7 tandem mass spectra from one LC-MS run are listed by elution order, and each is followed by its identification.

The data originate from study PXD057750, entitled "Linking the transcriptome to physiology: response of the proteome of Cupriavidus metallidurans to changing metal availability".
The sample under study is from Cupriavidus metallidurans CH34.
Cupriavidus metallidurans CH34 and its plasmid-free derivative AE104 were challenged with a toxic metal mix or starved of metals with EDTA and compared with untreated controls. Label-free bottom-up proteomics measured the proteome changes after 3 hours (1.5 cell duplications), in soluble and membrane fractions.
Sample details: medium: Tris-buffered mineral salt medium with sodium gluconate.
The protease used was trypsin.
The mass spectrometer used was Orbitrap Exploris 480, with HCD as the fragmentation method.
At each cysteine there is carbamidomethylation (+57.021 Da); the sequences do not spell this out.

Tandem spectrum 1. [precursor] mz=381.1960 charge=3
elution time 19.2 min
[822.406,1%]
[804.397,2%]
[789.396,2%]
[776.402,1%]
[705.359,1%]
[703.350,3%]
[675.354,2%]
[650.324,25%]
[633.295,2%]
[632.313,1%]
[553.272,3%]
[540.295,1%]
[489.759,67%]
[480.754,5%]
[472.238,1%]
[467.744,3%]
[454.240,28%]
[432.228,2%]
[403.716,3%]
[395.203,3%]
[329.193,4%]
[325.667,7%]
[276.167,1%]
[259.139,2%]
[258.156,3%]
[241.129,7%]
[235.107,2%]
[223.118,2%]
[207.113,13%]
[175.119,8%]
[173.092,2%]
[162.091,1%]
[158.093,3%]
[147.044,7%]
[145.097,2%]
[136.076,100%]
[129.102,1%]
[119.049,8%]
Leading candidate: YATRPGGYTR, 99%
Modified residues: none | Species: Cupriavidus metallidurans
Fragment ions:
[822.406,1%] n/a
[804.397,2%] n/a
[789.396,2%] y7-NH3
[776.402,1%] n/a
[705.359,1%] n/a
[703.350,3%] b7
[675.354,2%] a7
[650.324,25%] y6
[633.295,2%] y6-NH3
[632.313,1%] y6-H2O
[553.272,3%] y5
[540.295,1%] n/a
[489.759,67%] y9^2
[480.754,5%] y9-H2O^2
[472.238,1%] n/a
[467.744,3%] n/a
[454.240,28%] y8^2
[432.228,2%] n/a
[403.716,3%] y7^2
[395.203,3%] y7-NH3^2
[329.193,4%] ATR internal
[325.667,7%] y6^2
[276.167,1%] y2
[259.139,2%] y2-NH3
[258.156,3%] y2-H2O
[241.129,7%] n/a
[235.107,2%] b2
[223.118,2%] n/a
[207.113,13%] a2
[175.119,8%] y1
[173.092,2%] AT internal
[162.091,1%] n/a
[158.093,3%] y1-NH3
[147.044,7%] n/a
[145.097,2%] AT-CO internal
[136.076,100%] imm. Y
[129.102,1%] n/a
[119.049,8%] n/a

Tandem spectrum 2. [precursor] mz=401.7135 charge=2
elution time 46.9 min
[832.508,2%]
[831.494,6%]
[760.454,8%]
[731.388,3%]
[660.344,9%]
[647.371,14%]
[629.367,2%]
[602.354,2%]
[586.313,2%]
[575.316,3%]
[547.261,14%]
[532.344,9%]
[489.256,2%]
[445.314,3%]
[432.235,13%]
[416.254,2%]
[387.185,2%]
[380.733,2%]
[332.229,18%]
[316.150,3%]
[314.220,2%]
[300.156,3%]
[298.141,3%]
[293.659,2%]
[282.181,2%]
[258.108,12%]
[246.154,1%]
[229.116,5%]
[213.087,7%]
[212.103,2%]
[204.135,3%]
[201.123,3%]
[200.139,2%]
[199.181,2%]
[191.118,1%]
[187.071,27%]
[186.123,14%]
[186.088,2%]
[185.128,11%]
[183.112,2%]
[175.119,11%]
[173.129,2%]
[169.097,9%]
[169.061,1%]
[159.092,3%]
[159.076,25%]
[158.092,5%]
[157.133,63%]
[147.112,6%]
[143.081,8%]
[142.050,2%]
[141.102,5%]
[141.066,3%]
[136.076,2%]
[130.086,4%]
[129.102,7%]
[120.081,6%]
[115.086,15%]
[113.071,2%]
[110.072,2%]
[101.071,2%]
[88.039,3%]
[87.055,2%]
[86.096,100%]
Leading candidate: AALDWAR, 99%
Modified residues: none | Species: Cupriavidus metallidurans
Fragment ions:
[832.508,2%] n/a
[831.494,6%] n/a
[760.454,8%] n/a
[731.388,3%] y6
[660.344,9%] y5
[647.371,14%] n/a
[629.367,2%] n/a
[602.354,2%] n/a
[586.313,2%] n/a
[575.316,3%] n/a
[547.261,14%] y4
[532.344,9%] n/a
[489.256,2%] n/a
[445.314,3%] n/a
[432.235,13%] y3
[416.254,2%] n/a
[387.185,2%] n/a
[380.733,2%] n/a
[332.229,18%] n/a
[316.150,3%] n/a
[314.220,2%] n/a
[300.156,3%] ALD internal
[298.141,3%] n/a
[293.659,2%] n/a
[282.181,2%] n/a
[258.108,12%] n/a
[246.154,1%] y2
[229.116,5%] n/a
[213.087,7%] n/a
[212.103,2%] n/a
[204.135,3%] n/a
[201.123,3%] n/a
[200.139,2%] n/a
[199.181,2%] n/a
[191.118,1%] n/a
[187.071,27%] n/a
[186.123,14%] n/a
[186.088,2%] n/a
[185.128,11%] n/a
[183.112,2%] n/a
[175.119,11%] y1
[173.129,2%] n/a
[169.097,9%] n/a
[169.061,1%] n/a
[159.092,3%] imm. W
[159.076,25%] n/a
[158.092,5%] y1-NH3
[157.133,63%] n/a
[147.112,6%] n/a
[143.081,8%] b2
[142.050,2%] n/a
[141.102,5%] n/a
[141.066,3%] n/a
[136.076,2%] n/a
[130.086,4%] n/a
[129.102,7%] n/a
[120.081,6%] n/a
[115.086,15%] a2
[113.071,2%] n/a
[110.072,2%] n/a
[101.071,2%] n/a
[88.039,3%] imm. D
[87.055,2%] n/a
[86.096,100%] imm. L/I

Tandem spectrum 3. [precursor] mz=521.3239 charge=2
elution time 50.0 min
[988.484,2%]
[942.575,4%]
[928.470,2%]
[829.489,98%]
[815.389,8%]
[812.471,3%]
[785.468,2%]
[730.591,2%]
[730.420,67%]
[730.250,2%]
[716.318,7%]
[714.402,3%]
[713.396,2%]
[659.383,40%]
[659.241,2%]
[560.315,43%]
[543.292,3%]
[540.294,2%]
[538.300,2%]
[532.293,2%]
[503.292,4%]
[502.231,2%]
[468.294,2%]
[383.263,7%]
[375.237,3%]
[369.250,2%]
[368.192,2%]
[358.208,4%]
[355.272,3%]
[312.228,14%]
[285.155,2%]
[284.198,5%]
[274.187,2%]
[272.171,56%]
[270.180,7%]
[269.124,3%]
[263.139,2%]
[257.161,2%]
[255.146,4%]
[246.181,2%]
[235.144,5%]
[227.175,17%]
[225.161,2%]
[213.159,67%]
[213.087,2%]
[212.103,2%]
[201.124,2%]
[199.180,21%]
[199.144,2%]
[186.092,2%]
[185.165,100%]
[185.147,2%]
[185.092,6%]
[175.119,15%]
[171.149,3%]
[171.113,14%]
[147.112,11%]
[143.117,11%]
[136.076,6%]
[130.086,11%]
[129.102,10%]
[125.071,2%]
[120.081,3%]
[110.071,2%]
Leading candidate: VIVAVGQTVR, 99%
Modified residues: none | Species: Cupriavidus metallidurans
Fragment ions:
[988.484,2%] n/a
[942.575,4%] y9
[928.470,2%] n/a
[829.489,98%] y8
[815.389,8%] n/a
[812.471,3%] n/a
[785.468,2%] n/a
[730.591,2%] n/a
[730.420,67%] y7
[730.250,2%] n/a
[716.318,7%] n/a
[714.402,3%] n/a
[713.396,2%] y7-NH3
[659.383,40%] y6
[659.241,2%] n/a
[560.315,43%] y5
[543.292,3%] y5-NH3
[540.294,2%] n/a
[538.300,2%] n/a
[532.293,2%] n/a
[503.292,4%] y4
[502.231,2%] n/a
[468.294,2%] n/a
[383.263,7%] b4
[375.237,3%] y3
[369.250,2%] n/a
[368.192,2%] n/a
[358.208,4%] y3-NH3
[355.272,3%] a4
[312.228,14%] b3
[285.155,2%] VGQ internal
[284.198,5%] IVA internal
[274.187,2%] y2
[272.171,56%] n/a
[270.180,7%] VAV internal
[269.124,3%] n/a
[263.139,2%] n/a
[257.161,2%] y2-NH3
[255.146,4%] n/a
[246.181,2%] n/a
[235.144,5%] n/a
[227.175,17%] n/a
[225.161,2%] n/a
[213.159,67%] b2
[213.087,2%] n/a
[212.103,2%] n/a
[201.124,2%] TV internal
[199.180,21%] n/a
[199.144,2%] n/a
[186.092,2%] n/a
[185.165,100%] a2
[185.147,2%] n/a
[185.092,6%] n/a
[175.119,15%] y1
[171.149,3%] n/a
[171.113,14%] VA internal
[147.112,11%] n/a
[143.117,11%] VA-CO internal
[136.076,6%] n/a
[130.086,11%] n/a
[129.102,10%] n/a
[125.071,2%] n/a
[120.081,3%] n/a
[110.071,2%] n/a

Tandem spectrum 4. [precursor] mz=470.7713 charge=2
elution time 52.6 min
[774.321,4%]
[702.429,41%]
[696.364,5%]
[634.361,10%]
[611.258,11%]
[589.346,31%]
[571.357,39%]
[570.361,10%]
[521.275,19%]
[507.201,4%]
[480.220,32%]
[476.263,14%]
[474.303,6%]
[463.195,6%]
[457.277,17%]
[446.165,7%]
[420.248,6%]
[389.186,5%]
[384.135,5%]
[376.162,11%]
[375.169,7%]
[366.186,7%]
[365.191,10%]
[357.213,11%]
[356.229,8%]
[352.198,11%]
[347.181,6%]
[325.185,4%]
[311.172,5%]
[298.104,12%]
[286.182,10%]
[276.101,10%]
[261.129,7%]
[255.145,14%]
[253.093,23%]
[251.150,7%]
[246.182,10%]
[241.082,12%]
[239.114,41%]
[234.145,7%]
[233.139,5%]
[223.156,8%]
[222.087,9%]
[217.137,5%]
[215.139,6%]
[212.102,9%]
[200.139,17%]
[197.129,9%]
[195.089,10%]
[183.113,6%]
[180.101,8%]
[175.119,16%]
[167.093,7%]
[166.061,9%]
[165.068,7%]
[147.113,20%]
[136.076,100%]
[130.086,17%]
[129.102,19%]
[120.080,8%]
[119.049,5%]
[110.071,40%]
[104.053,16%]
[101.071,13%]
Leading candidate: THILGFPR, 99%
Modified residues: none | Species: Cupriavidus metallidurans
Fragment ions:
[774.321,4%] n/a
[702.429,41%] y6
[696.364,5%] n/a
[634.361,10%] n/a
[611.258,11%] n/a
[589.346,31%] y5
[571.357,39%] n/a
[570.361,10%] n/a
[521.275,19%] n/a
[507.201,4%] n/a
[480.220,32%] n/a
[476.263,14%] y4
[474.303,6%] n/a
[463.195,6%] n/a
[457.277,17%] n/a
[446.165,7%] n/a
[420.248,6%] y7^2
[389.186,5%] n/a
[384.135,5%] n/a
[376.162,11%] n/a
[375.169,7%] n/a
[366.186,7%] n/a
[365.191,10%] n/a
[357.213,11%] n/a
[356.229,8%] n/a
[352.198,11%] b3
[347.181,6%] n/a
[325.185,4%] n/a
[311.172,5%] n/a
[298.104,12%] n/a
[286.182,10%] n/a
[276.101,10%] n/a
[261.129,7%] n/a
[255.145,14%] y2-NH3
[253.093,23%] n/a
[251.150,7%] n/a
[246.182,10%] n/a
[241.082,12%] n/a
[239.114,41%] b2
[234.145,7%] n/a
[233.139,5%] n/a
[223.156,8%] n/a
[222.087,9%] n/a
[217.137,5%] n/a
[215.139,6%] n/a
[212.102,9%] n/a
[200.139,17%] n/a
[197.129,9%] n/a
[195.089,10%] n/a
[183.113,6%] n/a
[180.101,8%] n/a
[175.119,16%] y1
[167.093,7%] n/a
[166.061,9%] n/a
[165.068,7%] n/a
[147.113,20%] n/a
[136.076,100%] n/a
[130.086,17%] n/a
[129.102,19%] n/a
[120.080,8%] imm. F
[119.049,5%] n/a
[110.071,40%] imm. H
[104.053,16%] n/a
[101.071,13%] n/a

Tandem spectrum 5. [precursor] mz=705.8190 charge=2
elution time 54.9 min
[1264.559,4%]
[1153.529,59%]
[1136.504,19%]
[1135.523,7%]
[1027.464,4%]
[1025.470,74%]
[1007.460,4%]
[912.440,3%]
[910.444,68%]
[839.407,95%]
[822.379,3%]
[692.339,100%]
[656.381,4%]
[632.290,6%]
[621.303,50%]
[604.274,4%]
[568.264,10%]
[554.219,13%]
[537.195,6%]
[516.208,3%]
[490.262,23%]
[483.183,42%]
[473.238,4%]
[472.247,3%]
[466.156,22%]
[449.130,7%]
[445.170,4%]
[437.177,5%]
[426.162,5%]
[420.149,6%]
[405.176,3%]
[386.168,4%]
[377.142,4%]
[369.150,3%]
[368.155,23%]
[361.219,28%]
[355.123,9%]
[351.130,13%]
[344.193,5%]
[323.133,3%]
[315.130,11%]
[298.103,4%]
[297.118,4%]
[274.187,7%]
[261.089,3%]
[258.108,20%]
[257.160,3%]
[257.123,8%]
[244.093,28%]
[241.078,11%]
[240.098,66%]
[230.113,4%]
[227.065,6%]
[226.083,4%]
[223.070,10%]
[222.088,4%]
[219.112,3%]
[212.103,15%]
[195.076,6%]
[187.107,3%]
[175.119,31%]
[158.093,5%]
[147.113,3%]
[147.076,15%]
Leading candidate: EQQDAFAMESVR, 99%
Modified residues: none | Species: Cupriavidus metallidurans
Fragment ions:
[1264.559,4%] y11-NH3
[1153.529,59%] y10
[1136.504,19%] y10-NH3
[1135.523,7%] y10-H2O
[1027.464,4%] n/a
[1025.470,74%] y9
[1007.460,4%] y9-H2O
[912.440,3%] n/a
[910.444,68%] y8
[839.407,95%] y7
[822.379,3%] y7-NH3
[692.339,100%] y6
[656.381,4%] n/a
[632.290,6%] y11-H2O^2
[621.303,50%] y5
[604.274,4%] y5-NH3
[568.264,10%] y10-H2O^2
[554.219,13%] b5-H2O
[537.195,6%] n/a
[516.208,3%] n/a
[490.262,23%] y4
[483.183,42%] b4-H2O
[473.238,4%] y4-NH3
[472.247,3%] y4-H2O
[466.156,22%] n/a
[449.130,7%] n/a
[445.170,4%] n/a
[437.177,5%] n/a
[426.162,5%] n/a
[420.149,6%] n/a
[405.176,3%] DAFA internal
[386.168,4%] b3
[377.142,4%] n/a
[369.150,3%] n/a
[368.155,23%] b3-H2O
[361.219,28%] y3
[355.123,9%] n/a
[351.130,13%] n/a
[344.193,5%] y3-NH3
[323.133,3%] n/a
[315.130,11%] QDA internal
[298.103,4%] n/a
[297.118,4%] n/a
[274.187,7%] y2
[261.089,3%] ME internal
[258.108,20%] b2
[257.160,3%] y2-NH3
[257.123,8%] QQ internal
[244.093,28%] QD internal
[241.078,11%] n/a
[240.098,66%] b2-H2O
[230.113,4%] a2
[227.065,6%] n/a
[226.083,4%] n/a
[223.070,10%] n/a
[222.088,4%] n/a
[219.112,3%] AF internal
[212.103,15%] n/a
[195.076,6%] n/a
[187.107,3%] SV internal
[175.119,31%] y1
[158.093,5%] y1-NH3
[147.113,3%] n/a
[147.076,15%] n/a

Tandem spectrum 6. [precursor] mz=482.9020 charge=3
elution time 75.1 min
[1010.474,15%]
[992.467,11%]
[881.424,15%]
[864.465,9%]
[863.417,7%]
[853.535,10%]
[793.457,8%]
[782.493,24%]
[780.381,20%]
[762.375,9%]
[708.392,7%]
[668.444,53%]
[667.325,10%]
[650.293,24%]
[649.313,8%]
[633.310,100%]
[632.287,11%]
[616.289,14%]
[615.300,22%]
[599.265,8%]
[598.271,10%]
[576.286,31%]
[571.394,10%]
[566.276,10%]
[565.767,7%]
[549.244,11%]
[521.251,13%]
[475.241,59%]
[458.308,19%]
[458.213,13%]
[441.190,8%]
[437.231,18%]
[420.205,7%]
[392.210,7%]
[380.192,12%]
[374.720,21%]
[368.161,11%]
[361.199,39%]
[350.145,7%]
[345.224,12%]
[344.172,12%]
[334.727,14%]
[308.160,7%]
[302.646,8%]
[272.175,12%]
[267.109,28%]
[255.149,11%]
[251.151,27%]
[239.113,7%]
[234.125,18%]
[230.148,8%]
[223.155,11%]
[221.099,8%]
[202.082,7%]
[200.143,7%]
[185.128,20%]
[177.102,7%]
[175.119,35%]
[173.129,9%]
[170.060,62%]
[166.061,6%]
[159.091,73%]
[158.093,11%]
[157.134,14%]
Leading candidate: WLHETFGTNWR, 99%
Modified residues: none | Species: Cupriavidus metallidurans
Fragment ions:
[1010.474,15%] y8
[992.467,11%] y8-H2O
[881.424,15%] y7
[864.465,9%] n/a
[863.417,7%] y7-H2O
[853.535,10%] n/a
[793.457,8%] n/a
[782.493,24%] n/a
[780.381,20%] y6
[762.375,9%] y6-H2O
[708.392,7%] n/a
[668.444,53%] n/a
[667.325,10%] b5
[650.293,24%] n/a
[649.313,8%] b5-H2O
[633.310,100%] y5
[632.287,11%] n/a
[616.289,14%] y5-NH3
[615.300,22%] y5-H2O
[599.265,8%] n/a
[598.271,10%] n/a
[576.286,31%] y4
[571.394,10%] n/a
[566.276,10%] b4
[565.767,7%] n/a
[549.244,11%] n/a
[521.251,13%] n/a
[475.241,59%] y3
[458.308,19%] n/a
[458.213,13%] y3-NH3
[441.190,8%] n/a
[437.231,18%] b3
[420.205,7%] n/a
[392.210,7%] n/a
[380.192,12%] LHE internal
[374.720,21%] n/a
[368.161,11%] n/a
[361.199,39%] y2
[350.145,7%] n/a
[345.224,12%] n/a
[344.172,12%] y2-NH3
[334.727,14%] n/a
[308.160,7%] n/a
[302.646,8%] n/a
[272.175,12%] a2
[267.109,28%] HE internal
[255.149,11%] n/a
[251.151,27%] LH internal
[239.113,7%] HE-CO internal
[234.125,18%] n/a
[230.148,8%] n/a
[223.155,11%] LH-CO internal
[221.099,8%] n/a
[202.082,7%] n/a
[200.143,7%] n/a
[185.128,20%] n/a
[177.102,7%] n/a
[175.119,35%] y1
[173.129,9%] n/a
[170.060,62%] n/a
[166.061,6%] n/a
[159.091,73%] imm. W
[158.093,11%] y1-NH3
[157.134,14%] n/a

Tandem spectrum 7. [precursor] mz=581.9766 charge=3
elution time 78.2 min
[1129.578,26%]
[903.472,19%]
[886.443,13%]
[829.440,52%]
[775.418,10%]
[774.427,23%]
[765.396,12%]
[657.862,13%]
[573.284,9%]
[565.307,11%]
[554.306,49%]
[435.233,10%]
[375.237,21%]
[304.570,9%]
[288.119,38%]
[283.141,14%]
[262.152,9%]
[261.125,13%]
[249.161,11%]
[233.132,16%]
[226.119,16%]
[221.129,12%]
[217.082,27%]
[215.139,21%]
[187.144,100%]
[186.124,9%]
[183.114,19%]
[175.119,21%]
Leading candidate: TLTDAIGDKPIEDLSR, 90%
Modified residues: none | Species: Cupriavidus metallidurans
Fragment ions:
[1129.578,26%] y10
[903.472,19%] n/a
[886.443,13%] n/a
[829.440,52%] y7
[775.418,10%] n/a
[774.427,23%] n/a
[765.396,12%] y14^2
[657.862,13%] n/a
[573.284,9%] n/a
[565.307,11%] y10^2
[554.306,49%] b11-H2O^2
[435.233,10%] n/a
[375.237,21%] y3
[304.570,9%] n/a
[288.119,38%] TDA internal
[283.141,14%] n/a
[262.152,9%] y2
[261.125,13%] n/a
[249.161,11%] n/a
[233.132,16%] n/a
[226.119,16%] n/a
[221.129,12%] n/a
[217.082,27%] TD internal
[215.139,21%] b2
[187.144,100%] a2
[186.124,9%] n/a
[183.114,19%] n/a
[175.119,21%] y1